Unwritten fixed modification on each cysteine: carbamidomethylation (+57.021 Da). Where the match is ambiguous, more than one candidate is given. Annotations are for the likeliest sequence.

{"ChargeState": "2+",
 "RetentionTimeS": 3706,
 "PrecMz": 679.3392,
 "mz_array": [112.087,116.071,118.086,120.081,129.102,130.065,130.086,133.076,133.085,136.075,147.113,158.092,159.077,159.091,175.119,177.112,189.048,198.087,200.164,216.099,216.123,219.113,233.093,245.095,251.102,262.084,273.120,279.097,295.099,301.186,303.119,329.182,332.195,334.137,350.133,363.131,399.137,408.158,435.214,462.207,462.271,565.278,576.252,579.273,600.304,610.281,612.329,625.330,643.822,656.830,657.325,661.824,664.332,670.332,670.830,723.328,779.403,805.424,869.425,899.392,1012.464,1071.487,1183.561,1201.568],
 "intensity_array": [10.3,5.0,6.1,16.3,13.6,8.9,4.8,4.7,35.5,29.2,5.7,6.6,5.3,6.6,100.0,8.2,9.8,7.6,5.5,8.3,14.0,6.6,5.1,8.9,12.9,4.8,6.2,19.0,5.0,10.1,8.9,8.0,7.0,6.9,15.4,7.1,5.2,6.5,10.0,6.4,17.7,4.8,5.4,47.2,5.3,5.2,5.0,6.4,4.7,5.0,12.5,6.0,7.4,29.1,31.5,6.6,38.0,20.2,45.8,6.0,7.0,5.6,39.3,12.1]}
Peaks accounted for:
175.119: y1+ +R
565.278: y4+ +FQD
779.403: y6+ +TL
600.304: y10++
643.822: y11++ +S
159.077: b2+ +AS
216.099: b3+ +G
329.182: b4+ +I
579.273: b6+ +ID(na)
1183.561: b11+
158.092: y1-NH3+
273.120: y2-NH3+
899.392: y7-NH3+
1012.464: y8-NH3+
198.087: b3-H2O+
301.186: a4+
670.332: precursor-H2O++
670.830: precursor-NH3++
251.102: int(ID(na))
112.087: imm R-NH3
120.081: imm F
Assignment: ASGIIDTLFQDR plus a sodium ion in place of a proton (+21.982 Da), site not determined - highly likely, 90%
Protein: Clusterin (Clu, Q06890)
Protein positions: 182-193
Observed mass: 1356.664 Da

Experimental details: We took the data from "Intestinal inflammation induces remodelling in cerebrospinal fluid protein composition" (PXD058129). Material from Mus musculus was analysed. Enzymatic digestion was performed using trypsin. Acquisition instrument: Q Exactive.